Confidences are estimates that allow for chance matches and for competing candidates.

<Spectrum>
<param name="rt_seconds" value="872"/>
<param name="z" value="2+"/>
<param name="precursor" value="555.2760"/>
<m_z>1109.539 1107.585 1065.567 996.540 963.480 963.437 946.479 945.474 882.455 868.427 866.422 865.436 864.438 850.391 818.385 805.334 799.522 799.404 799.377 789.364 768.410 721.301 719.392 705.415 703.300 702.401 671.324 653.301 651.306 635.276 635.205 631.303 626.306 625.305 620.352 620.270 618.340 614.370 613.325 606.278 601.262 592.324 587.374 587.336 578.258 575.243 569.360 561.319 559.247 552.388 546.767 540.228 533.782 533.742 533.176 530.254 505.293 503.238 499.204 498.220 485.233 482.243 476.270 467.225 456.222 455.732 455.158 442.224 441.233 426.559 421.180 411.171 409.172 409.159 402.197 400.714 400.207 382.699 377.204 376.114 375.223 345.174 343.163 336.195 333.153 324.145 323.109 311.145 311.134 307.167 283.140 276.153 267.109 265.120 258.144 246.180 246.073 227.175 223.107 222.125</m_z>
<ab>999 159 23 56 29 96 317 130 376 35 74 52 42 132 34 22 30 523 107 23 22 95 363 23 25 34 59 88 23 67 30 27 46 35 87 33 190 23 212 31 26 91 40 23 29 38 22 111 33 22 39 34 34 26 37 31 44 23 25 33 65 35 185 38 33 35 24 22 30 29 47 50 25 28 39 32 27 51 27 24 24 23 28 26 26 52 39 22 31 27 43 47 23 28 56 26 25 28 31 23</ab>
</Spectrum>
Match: YFWHSLEK 99%
Modified residues: none
Elemental formula: C55H72N12O13
Calculated monoisotopic mass: 1108.5342 Da
Error: +2.9 ppm
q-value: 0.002
Precursor neutral mass: 1108.537 Da
Residues whose order the peaks leave open: none
Peak annotations: [(258.144, "y2-H2O"), (276.153, "y2"), (283.140, "a2"), (307.167, "y5++"), (311.134, "b2"), (400.207, "y6++"), (467.225, "int HSLE"), (476.270, "y4"), (546.767, "precursor-NH3++"), (613.325, "y5"), (703.300, "b5-H2O"), (721.301, "b5"), (799.404, "y6"), (946.479, "y7"), (963.437, "b7"), (1109.539, "precursor")]

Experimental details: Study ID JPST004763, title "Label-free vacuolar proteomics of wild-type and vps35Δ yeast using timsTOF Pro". organism=Saccharomyces cerevisiae. Sample details: strain: BY4741; material: isolated vacuoles; genotype: vps35 deletion; time: stationary phase. The proteins underwent trypsin digestion. These spectra were measured on timsTOF Pro.